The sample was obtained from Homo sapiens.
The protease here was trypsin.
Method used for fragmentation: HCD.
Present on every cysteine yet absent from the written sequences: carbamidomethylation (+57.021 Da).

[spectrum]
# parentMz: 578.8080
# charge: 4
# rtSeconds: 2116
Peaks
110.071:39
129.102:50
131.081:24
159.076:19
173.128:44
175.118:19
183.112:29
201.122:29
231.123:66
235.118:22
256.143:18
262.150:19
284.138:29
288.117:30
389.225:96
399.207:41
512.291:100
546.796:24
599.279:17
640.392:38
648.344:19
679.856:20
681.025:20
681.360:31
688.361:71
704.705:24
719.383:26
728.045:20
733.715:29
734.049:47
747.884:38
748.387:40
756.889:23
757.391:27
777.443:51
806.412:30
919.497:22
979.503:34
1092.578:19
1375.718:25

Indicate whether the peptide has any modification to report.
Nope.

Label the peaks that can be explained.
y_1 +R 175.118; y_2 +S 262.150; y_3 +H 399.207; y_4 +L 512.291; y_6 +HK 777.443; y_6 2+ 389.225; y_8 +SD 979.503; y_9 +L 1092.578; y_9 2+ 546.796; y_11 +PW 1375.718; y_11 2+ 688.361; y_12 2+ +H 756.889; y_17 3+ 681.025; y_18 3+ +A 704.705; y_19 3+ +S 733.715; b_2 +IS 201.122; y_12-H2O 2+ 747.884; b_2-H2O 183.112; b_9-H2O 919.497; a_2 173.128; SA-CO internal 131.081; SA internal 159.076; HP internal 235.118; PW-CO internal 256.143; PW internal 284.138; ASE internal 288.117; PWLSD internal 599.279; imm. H 110.071; y_17 3+ iso1 681.360; y_19 3+ iso1 734.049; y_12-H2O 2+ iso1 748.387; y_12 2+ iso1 757.391

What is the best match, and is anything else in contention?
ISASEALKHPWLSDHKLHSR
Reliability: 0.99

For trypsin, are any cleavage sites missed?
2 altogether: after K8 and K16.